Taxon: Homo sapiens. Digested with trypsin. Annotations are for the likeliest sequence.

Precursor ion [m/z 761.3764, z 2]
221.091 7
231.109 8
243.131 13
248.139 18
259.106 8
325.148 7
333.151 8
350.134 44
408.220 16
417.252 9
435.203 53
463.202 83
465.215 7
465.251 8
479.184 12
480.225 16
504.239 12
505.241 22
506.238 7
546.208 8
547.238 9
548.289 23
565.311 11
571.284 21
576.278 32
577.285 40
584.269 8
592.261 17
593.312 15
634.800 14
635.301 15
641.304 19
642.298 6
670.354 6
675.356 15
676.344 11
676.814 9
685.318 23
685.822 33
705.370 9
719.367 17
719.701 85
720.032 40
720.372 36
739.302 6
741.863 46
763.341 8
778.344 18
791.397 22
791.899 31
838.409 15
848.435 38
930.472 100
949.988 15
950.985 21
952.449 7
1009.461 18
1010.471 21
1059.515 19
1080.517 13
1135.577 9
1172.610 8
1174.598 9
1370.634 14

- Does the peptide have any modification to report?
  No, none to report.

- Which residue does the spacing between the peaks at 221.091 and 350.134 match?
  For a gap of 129.043, the match is glutamate (E), with residue mass 129.043.

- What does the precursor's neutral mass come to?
  The value is 1520.738 Da, the product of (m/z − 1.00728) and 2.

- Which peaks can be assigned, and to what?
  221.091 (b2), 350.134 (b3), 408.220 (y3), 571.284 (y4), 592.261 (b5), 670.354 (y5), 930.472 (y7), 1059.515 (y8), 1172.610 (y9)

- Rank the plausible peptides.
  YGELEPYVYFNK [high, 90%]

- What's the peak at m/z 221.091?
  What appears at m/z 221.091 is b2, namely the first 2 residues (YG), charge 1+.

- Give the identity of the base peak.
  The m/z 930.472 peak is y7, meaning the last 7 residues (PYVYFNK), charge 1+.

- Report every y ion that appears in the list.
  y3, y4, y5, y7, y8 and y9.

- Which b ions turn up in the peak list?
  b2, b3 and b5.